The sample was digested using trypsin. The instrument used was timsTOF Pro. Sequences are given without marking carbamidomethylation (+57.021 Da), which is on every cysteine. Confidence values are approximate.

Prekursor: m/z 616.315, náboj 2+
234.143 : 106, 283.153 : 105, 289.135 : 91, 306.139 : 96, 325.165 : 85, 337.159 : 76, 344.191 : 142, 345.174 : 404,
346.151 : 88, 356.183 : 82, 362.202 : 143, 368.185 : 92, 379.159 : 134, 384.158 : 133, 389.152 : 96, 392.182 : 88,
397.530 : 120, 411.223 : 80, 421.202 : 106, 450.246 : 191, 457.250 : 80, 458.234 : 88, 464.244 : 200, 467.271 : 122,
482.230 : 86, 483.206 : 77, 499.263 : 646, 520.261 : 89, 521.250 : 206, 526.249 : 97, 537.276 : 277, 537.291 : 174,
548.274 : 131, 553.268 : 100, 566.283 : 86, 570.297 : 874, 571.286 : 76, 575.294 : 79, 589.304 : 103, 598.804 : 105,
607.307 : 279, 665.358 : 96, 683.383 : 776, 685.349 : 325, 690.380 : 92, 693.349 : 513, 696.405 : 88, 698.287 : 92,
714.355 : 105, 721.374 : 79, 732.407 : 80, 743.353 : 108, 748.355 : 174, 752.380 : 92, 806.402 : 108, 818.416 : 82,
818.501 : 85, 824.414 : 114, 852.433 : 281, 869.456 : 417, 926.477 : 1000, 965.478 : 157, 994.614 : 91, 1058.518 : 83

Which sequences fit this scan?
{"TGFGWLAHQSK": "confident"}

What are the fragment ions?
926.477 y(8) | 570.297 y(5) | 683.383 y(6) | 499.263 y(4) | 869.456 y(7) | 345.174 y(3)-17 | 852.433 y(7)-17 | 607.307 prec-18(2+) | 537.276 y(9)(2+) | 450.246 int(LAHQ) | 362.202 y(3) | 344.191 y(3)-18 | 234.143 y(2) | 553.268 y(5)-17 | 306.139 b(3) | 665.358 y(6)-18 | 482.230 y(4)-17 | 337.159 int(AHQ)

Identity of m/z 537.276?
m/z 537.276 = y(9)(2+); the last 9 residues (FGWLAHQSK), charge 2+.

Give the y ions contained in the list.
y2, y3, y4, y5, y6, y7, y8 and y9.